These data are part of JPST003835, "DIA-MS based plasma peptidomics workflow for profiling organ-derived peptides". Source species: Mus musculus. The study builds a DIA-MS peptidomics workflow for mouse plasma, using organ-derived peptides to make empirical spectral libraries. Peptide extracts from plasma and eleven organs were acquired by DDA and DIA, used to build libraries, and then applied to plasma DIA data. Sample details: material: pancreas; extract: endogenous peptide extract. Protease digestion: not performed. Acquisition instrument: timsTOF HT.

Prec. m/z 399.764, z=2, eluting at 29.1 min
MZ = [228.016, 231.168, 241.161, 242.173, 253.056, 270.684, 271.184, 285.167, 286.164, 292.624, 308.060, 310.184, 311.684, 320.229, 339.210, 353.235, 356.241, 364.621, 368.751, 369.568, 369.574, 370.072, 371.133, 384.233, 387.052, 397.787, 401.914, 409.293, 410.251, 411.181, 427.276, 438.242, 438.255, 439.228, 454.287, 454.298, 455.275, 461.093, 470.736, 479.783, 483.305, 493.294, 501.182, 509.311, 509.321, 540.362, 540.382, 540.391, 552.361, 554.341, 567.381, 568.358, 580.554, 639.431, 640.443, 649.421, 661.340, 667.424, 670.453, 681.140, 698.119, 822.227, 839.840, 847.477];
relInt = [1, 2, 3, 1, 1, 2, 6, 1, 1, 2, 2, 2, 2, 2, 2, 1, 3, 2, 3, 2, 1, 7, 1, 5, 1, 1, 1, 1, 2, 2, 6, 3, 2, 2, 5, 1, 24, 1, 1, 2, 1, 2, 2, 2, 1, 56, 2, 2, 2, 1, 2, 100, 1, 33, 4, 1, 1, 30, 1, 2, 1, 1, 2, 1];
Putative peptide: GARVALVL (likely, 70%); RAGVALVL (unlikely, 25%)
The fragments do not clearly separate these candidates.
Explained peaks (best match): 231.17 = y2 | 285.17 = b3 | 356.24 = a4 | 384.23 = b4 | 427.28 = a5 | 438.24 = b5-NH3 | 455.28 = b5 | 540.36 = a6 | 568.36 = b6 | 639.43 = a7 | 649.42 = b7-H2O | 667.42 = b7 | 670.45 = y6